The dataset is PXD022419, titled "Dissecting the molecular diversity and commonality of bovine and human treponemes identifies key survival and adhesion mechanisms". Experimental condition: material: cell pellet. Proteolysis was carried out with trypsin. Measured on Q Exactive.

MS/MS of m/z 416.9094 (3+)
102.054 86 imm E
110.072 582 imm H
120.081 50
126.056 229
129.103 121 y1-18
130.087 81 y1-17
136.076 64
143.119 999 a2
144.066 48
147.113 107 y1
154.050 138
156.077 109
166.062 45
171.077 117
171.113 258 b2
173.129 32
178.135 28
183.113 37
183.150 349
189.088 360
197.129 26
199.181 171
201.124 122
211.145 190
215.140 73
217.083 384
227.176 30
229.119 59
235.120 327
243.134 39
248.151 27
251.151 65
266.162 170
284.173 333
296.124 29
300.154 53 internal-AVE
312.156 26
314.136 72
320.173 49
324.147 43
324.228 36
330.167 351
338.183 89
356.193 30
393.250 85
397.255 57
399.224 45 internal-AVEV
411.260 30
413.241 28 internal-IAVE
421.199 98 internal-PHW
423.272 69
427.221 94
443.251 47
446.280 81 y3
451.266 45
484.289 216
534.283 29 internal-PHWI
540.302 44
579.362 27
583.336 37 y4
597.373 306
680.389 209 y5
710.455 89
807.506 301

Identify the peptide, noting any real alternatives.
* GIAVEVPHWIK - 99%
Apparently also in the isolation window: SEIIPIISLHK, 3+, precursor 417.26. Ions: b2 = 217.083; y2 = 284.173; b3 = 330.167; y3 = 397.255; b4 = 443.251; y4 = 484.289; b5 = 540.302; y5 = 597.373; y6 = 710.455; y7 = 807.506